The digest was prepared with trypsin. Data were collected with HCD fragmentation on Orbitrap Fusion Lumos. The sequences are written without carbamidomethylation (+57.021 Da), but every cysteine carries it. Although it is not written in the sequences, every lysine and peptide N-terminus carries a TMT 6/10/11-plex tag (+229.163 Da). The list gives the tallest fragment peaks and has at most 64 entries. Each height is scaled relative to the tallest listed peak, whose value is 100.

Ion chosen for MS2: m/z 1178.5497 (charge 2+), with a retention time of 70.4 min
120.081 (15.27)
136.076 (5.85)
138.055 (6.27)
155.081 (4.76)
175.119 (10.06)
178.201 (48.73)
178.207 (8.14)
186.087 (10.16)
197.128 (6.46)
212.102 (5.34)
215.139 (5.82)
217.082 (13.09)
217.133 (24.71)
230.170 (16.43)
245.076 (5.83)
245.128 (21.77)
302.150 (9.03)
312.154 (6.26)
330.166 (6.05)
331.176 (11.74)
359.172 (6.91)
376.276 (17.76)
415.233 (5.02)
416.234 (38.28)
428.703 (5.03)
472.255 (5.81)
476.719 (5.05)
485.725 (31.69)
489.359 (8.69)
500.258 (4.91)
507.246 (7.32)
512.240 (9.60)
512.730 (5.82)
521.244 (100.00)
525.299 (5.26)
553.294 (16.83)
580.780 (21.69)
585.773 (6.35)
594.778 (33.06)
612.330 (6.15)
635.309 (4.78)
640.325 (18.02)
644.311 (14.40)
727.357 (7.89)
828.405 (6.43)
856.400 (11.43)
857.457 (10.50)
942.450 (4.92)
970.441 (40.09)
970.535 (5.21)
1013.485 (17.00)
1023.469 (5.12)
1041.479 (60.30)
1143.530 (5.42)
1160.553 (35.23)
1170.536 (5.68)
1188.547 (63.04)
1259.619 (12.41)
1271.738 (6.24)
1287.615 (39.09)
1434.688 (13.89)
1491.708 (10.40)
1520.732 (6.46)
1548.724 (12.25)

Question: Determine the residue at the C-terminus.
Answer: That is serine (S).

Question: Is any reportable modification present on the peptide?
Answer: None.

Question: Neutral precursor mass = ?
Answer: 2355.085 Da, from (m/z − 1.00728) × 2.

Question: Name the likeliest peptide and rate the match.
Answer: ADHSSENAFVFGGPFLTDES - confident, 99%

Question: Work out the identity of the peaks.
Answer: 120.081 [immonium F], 212.102 [internal-GGP], 217.082 [y2-H2O], 230.170 [intact tag], 302.150 [internal-GPF], 312.154 [internal-LTD-H2O], 330.166 [internal-LTD], 359.172 [internal-FGGP], 415.233 [internal-GPFL], 416.234 [b2], 525.299 [a3], 553.294 [b3], 612.330 [a4], 635.309 [b10-H2O^2+], 640.325 [b4], 644.311 [b10^2+], 727.357 [b5], 828.405 [a6], 856.400 [b6], 942.450 [a7], 970.441 [b7], 1013.485 [a8], 1023.469 [b8-H2O], 1041.479 [b8], 1160.553 [a9], 1170.536 [b9-H2O], 1188.547 [b9], 1259.619 [a10], 1287.615 [b10], 1434.688 [b11], 1491.708 [b12], 1520.732 [a13], 1548.724 [b13]

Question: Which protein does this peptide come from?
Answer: Carboxylesterase 3A (Ces3a, Q63880), residues 458 to 477.

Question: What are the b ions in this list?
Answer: b2, b3, b4, b5, b6, b7, b8, b9, b10, b11, b12 and b13.

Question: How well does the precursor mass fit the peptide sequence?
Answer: The mass error is -0.4 ppm, as the calculated m/z is 1178.5502.